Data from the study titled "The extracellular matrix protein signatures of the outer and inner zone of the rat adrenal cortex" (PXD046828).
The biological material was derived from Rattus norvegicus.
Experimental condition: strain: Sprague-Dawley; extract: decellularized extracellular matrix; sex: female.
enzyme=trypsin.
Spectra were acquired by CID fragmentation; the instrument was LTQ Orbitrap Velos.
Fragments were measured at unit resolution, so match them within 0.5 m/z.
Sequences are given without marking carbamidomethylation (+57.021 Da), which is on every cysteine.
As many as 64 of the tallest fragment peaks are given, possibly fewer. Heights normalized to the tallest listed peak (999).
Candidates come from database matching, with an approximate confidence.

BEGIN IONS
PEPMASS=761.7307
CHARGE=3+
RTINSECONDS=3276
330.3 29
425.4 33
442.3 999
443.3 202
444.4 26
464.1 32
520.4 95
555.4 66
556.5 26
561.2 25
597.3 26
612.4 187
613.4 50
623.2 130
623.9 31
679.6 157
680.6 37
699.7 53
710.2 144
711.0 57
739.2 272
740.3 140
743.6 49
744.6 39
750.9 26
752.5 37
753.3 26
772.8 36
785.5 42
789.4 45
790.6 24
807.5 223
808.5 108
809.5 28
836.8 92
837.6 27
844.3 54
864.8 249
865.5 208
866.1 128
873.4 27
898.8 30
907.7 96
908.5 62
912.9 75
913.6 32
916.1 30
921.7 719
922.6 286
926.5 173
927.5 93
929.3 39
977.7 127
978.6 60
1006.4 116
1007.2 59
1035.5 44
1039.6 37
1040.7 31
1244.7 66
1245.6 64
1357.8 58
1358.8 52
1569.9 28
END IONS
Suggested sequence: GSQGPP[+15.9949]GPIGPP[+15.9949]GLIGEQGIP[+15.9949]GPR
Confidence in the match: moderate
Neutral mass: 2282.170 Da
Interpreted peaks:
  330.3 b4
  425.4 y4-NH3
  442.3 y4
  443.3 y4 isotope
  520.4 y10++
  555.4 y5
  556.5 y5 isotope
  597.3 b7
  612.4 y6
  613.4 y6 isotope
  623.2 b14++
  679.6 b15++
  710.2 y14++
  739.2 y15++
  789.4 b9-H2O
  790.6 b9-H2O isotope
  807.5 b9
  808.5 b9 isotope
  836.8 b18++
  864.8 b19++
  921.7 b20++
  926.5 y9
  927.5 y9 isotope
  929.3 y19++
  977.7 y20++
  1006.4 y21++
  1039.6 y10
  1040.7 y10 isotope
  1244.7 b14
  1245.6 b14 isotope
  1357.8 b15
  1358.8 b15 isotope